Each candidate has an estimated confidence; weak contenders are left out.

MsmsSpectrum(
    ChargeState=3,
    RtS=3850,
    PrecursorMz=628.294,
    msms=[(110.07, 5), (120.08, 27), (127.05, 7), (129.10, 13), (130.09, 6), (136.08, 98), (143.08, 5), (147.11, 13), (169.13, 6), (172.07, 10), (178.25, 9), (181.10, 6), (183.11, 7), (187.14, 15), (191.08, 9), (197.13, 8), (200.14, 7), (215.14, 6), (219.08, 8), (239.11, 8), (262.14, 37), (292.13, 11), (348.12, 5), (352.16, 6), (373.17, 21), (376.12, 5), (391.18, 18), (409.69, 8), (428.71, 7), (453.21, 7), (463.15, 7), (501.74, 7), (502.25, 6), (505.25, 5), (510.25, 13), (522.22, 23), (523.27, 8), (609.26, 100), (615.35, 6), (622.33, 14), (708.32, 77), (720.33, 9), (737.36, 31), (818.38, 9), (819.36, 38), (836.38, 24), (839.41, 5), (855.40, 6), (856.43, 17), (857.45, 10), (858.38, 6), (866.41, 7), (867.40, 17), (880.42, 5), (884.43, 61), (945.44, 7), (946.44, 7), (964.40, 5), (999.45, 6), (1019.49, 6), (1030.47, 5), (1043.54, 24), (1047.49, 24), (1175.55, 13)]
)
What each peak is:
110.07	imm(H)
120.08	imm(F)
129.10	y1-H2O
130.09	y1-NH3
136.08	imm(Y)
147.11	y1
172.07	b2
187.14	LT-CO internal
191.08	SM-CO internal
197.13	LT-H2O internal
215.14	LT internal
219.08	SM internal
239.11	TH internal
262.14	y2
292.13	YQ internal
348.12	SME internal
373.17	y3-H2O
376.12	MED internal
391.18	y3
409.69	y7-H2O++
453.21	THVD internal
463.15	SMED internal
505.25	b5-H2O
522.22	y4
609.26	y5
622.33	b6
708.32	y6
720.33	b7-NH3
737.36	b7
818.38	y7-H2O
819.36	y7-NH3
836.38	y7
856.43	a8
866.41	b8-H2O
867.40	b8-NH3
884.43	b8
999.45	y8
1019.49	a9
1030.47	b9-NH3
1047.49	b9
1175.55	b10
Suggested sequence: GNLTHVDFYQVSMEDK
Est. probability: 0.99
Mods: none
Elemental formula: C82H123N21O28S
Calculated mass: 1881.8567 Da
Matched intensity: 83%
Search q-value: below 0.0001
Residues whose order the peaks leave open: G1-N2, L3-V6

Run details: The sample was prepared from Moorella thermoacetica ATCC 39073. Sample details: strain: ATCC 39073. Peptides were generated by digestion with trypsin. MS instrument: Orbitrap Fusion Lumos | fragmentation: HCD.